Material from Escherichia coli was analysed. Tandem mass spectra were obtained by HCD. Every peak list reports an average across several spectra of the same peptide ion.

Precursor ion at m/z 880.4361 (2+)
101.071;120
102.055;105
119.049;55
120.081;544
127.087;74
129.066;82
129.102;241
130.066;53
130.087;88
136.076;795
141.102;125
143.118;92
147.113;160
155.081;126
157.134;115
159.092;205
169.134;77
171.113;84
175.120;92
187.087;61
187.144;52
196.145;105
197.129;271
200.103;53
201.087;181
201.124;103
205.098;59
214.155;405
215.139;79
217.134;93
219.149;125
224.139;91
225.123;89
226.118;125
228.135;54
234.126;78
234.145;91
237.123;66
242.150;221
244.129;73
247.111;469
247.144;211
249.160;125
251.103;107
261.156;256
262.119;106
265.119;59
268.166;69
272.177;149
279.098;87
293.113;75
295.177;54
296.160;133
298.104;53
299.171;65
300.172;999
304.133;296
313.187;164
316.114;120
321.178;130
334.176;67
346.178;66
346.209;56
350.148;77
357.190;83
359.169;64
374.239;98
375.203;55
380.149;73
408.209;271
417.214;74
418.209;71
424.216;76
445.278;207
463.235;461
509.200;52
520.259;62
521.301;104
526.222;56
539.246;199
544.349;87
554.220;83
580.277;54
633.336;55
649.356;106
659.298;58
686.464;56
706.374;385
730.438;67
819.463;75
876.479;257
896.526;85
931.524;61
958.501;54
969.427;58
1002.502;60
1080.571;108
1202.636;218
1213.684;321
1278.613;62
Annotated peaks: 101.071 = a1; 102.055 = Imm-E; 120.081 = Imm-F; 129.102 = y1-H2O; 130.087 = y1-NH3; 147.113 = y1; 159.092 = Imm-W; 214.155 = a2; 224.139 = b2-H2O; 225.123 = b2-NH3; 242.150 = b2; 244.129 = y2-NH3; 261.156 = y2; 295.177 = b3-H2O; 296.160 = b3-NH3; 298.104 = int(AED-H2O); 299.171 = int(ALN); 313.187 = b3; 316.114 = int(AED); 357.190 = int(WVA); 374.239 = y3; 424.216 = b4-H2O; 445.278 = y4; 539.246 = b5-H2O; 544.349 = y5; 958.501 = y8
Sequence: QLAEDPF(deam)NNWVALNK
Certainty: 99%
PTMs: deamidation on F7
Elemental formula: C80H118N20O25
Theoretical neutral mass: 1758.8577 Da
Matched intensity: 28%
Source protein: Small ribosomal subunit protein bS1 (rpsA, P0AG67)
Species: Escherichia coli
Residues whose order the peaks leave open: Q1-L2, E4-F7, N8-W10